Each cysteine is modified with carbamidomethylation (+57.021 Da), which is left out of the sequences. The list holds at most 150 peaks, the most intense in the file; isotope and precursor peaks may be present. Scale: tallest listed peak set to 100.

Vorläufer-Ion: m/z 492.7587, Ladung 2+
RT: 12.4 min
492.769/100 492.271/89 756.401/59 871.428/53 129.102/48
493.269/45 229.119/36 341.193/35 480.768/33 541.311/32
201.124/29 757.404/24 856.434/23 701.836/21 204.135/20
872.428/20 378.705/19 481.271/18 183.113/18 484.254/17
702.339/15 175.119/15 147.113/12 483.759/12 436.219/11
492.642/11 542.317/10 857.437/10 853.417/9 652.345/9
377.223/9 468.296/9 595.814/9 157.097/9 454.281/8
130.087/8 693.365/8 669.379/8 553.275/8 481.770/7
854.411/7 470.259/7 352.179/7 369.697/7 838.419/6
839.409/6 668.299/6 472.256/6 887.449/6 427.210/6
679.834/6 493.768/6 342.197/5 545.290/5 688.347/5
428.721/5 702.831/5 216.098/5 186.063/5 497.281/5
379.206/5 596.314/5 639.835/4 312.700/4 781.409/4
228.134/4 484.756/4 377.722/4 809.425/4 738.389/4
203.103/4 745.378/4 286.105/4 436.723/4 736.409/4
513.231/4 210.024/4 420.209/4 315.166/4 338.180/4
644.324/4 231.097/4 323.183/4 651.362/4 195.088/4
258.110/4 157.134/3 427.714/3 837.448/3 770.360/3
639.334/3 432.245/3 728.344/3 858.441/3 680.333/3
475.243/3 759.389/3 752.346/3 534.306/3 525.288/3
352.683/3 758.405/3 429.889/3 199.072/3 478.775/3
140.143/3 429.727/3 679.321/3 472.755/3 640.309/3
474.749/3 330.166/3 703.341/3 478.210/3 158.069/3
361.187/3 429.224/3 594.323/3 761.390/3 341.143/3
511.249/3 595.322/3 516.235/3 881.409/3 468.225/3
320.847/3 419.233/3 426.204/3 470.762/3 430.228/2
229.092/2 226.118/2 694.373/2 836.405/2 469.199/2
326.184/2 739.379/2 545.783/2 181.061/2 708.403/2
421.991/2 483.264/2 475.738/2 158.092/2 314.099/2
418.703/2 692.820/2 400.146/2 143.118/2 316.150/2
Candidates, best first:
* LDSQSIHGK: 0.99
Modifications: none; Monoisotopic mass: 983.5036 Da; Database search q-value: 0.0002; Order not fixed by the main ion series: none
Peak assignments: 129.10 y1-18, 130.09 y1-17, 147.11 y1, 195.09 internal HG, 201.12 a2, 204.14 y2, 216.10 internal SQ, 229.12 b2, 316.15 b3, 323.18 y3-18, 326.18 y6-18^2+, 338.18 internal SIH, 341.19 y3, 342.20 y3 M+1, 369.70 y7-18^2+, 378.71 y7^2+, 379.21 y7^2+ M+1, 426.20 b4-18, 427.21 y8-18^2+, 427.71 y8-18^2+ M+1, 436.22 y8^2+, 436.72 y8^2+ M+1, 454.28 y4, 483.76 precursor-18^2+, 513.23 b5-18, 541.31 y5, 542.32 y5 M+1, 644.32 b6, 651.36 y6-18, 652.35 y6-17, 738.39 y7-18, 739.38 y7-17, 756.40 y7, 757.40 y7 M+1, 758.41 y7 M+2, 853.42 y8-18, 871.43 y8, 872.43 y8 M+1

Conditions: The enzyme used for digestion was trypsin. These are HCD spectra acquired on LTQ Orbitrap Elite.